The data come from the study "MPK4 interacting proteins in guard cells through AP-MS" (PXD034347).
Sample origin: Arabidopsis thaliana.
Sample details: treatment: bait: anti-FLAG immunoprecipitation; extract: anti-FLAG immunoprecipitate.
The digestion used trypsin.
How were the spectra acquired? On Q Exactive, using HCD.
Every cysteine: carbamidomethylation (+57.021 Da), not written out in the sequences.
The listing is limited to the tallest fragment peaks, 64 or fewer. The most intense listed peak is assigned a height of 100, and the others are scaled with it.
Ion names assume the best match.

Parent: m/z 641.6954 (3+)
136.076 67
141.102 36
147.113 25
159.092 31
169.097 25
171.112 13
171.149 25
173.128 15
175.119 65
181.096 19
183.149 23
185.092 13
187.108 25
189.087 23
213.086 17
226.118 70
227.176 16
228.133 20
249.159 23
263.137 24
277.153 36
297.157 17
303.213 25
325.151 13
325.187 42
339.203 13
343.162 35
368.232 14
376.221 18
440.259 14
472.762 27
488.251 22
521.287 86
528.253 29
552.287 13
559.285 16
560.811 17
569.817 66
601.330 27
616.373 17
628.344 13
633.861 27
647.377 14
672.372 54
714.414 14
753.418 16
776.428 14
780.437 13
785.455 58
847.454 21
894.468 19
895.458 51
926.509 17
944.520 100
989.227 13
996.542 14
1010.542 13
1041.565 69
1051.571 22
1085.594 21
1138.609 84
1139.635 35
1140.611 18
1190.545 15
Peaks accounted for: no ion series assigned
Candidates, best first: unidentified
Precursor neutral mass: 1922.064 Da